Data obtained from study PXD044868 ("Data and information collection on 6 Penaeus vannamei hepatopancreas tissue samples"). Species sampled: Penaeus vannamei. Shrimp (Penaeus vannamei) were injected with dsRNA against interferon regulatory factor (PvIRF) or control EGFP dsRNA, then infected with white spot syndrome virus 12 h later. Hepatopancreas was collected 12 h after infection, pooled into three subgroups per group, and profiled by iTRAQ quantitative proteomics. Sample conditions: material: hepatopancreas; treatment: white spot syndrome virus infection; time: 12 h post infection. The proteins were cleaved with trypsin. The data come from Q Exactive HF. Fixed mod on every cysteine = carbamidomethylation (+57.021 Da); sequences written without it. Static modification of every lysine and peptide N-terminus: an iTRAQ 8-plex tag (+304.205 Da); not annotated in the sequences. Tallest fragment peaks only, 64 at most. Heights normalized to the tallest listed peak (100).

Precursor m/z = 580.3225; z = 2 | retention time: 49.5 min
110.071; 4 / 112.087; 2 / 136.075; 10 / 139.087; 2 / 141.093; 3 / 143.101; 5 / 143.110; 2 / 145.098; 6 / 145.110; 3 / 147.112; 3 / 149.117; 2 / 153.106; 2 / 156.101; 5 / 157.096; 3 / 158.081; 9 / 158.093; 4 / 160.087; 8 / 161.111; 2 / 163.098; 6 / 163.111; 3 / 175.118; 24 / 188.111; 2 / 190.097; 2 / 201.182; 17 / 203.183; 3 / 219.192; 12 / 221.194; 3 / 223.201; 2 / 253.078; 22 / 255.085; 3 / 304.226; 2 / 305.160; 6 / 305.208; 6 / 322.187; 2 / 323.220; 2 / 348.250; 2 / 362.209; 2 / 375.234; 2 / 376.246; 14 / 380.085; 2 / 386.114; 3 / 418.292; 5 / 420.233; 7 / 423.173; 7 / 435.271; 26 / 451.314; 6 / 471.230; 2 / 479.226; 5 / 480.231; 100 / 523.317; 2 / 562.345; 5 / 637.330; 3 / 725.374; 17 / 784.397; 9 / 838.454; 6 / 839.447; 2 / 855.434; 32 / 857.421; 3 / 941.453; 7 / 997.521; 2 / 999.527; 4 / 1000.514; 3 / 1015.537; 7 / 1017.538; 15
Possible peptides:
1) AFSDLFR 0.95
Elemental formula: C47[13C]7H82N13[15N]O14
Theoretical neutral mass: 1158.6340 Da
Error: -3.1 ppm
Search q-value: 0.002
Observed mass: 1158.630 Da
Residues the ladder does not order: S3-D4
Interpreted peaks:
175.118	y1
322.187	y2
435.271	y3
637.330	y5
784.397	y6
376.246	b1
523.317	b2
725.374	b4
838.454	b5
158.093	y1-NH3
305.160	y2-NH3
348.250	a1
112.087	imm(R-NH3)